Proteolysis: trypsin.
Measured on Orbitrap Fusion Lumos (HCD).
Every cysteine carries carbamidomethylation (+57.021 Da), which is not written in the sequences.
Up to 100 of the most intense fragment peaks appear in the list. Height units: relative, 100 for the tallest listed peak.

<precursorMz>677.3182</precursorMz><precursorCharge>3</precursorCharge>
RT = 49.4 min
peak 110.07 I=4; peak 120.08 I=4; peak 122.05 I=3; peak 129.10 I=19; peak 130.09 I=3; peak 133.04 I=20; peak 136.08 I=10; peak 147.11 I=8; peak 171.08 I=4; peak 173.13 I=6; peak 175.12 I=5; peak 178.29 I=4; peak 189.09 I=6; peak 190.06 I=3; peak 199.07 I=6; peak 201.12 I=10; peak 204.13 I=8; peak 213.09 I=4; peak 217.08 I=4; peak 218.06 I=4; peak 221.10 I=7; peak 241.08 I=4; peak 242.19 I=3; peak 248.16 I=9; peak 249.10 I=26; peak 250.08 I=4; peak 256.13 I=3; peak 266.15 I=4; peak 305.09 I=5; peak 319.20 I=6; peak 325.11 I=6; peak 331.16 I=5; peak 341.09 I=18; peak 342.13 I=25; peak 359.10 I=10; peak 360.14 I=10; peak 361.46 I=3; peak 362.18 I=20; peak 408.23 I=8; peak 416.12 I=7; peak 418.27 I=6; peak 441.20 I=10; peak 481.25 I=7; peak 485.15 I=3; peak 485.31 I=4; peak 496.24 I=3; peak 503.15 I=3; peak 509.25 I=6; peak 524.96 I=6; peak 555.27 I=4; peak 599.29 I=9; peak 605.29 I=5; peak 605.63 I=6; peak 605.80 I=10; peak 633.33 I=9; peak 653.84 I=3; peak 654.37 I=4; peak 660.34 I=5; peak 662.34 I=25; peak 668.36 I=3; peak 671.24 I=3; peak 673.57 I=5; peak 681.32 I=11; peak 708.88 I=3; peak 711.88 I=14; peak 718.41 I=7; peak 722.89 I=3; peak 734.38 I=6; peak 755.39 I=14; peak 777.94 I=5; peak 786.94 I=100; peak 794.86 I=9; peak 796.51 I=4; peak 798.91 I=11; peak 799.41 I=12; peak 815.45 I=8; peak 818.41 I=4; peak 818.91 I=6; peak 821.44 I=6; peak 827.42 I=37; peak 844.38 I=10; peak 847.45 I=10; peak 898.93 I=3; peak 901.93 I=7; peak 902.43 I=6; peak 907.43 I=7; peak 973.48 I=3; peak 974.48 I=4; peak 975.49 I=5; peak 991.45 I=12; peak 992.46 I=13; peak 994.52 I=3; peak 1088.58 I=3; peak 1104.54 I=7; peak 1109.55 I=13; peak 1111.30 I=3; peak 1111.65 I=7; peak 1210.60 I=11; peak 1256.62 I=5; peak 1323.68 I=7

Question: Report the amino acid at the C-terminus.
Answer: K, lysine.

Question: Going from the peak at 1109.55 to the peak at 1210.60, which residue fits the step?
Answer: That is a gap of 101.05, so it matches threonine (T) (residue mass 101.05).

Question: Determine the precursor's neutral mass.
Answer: 2028.933 Da, calculated as (m/z − 1.00728) × 3.

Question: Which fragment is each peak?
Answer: 147.11 (y1); 248.16 (y2); 319.20 (y3); 418.27 (y4); 718.41 (y7); 847.45 (y8); 994.52 (y9); 1109.55 (y10); 555.27 (y10++); 1210.60 (y11); 605.80 (y11++); 1323.68 (y12); 662.34 (y12++); 711.88 (y13++); 755.39 (y14++); 798.91 (y15++); 827.42 (y16++); 907.43 (y17++); 605.29 (y17+++); 217.08 (b2); 129.10 (y1-H2O); 130.09 (y1-NH3); 201.12 (y4-NH3++); 818.41 (y16-H2O++); 898.93 (y17-NH3++); 199.07 (b2-H2O); 359.10 (b3-H2O); 416.12 (b4-H2O); 503.15 (b5-H2O); 189.09 (a2); 305.09 (internal SCG); 331.16 (internal GSSV); 120.08 (imm(F)); 133.04 (imm(C(cam))); 605.63 (y17+++ isotope); 799.41 (y15++ isotope); 818.91 (y16-H2O++ isotope)

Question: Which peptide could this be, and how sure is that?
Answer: ESCGSSVLTDFEGKDVATK - high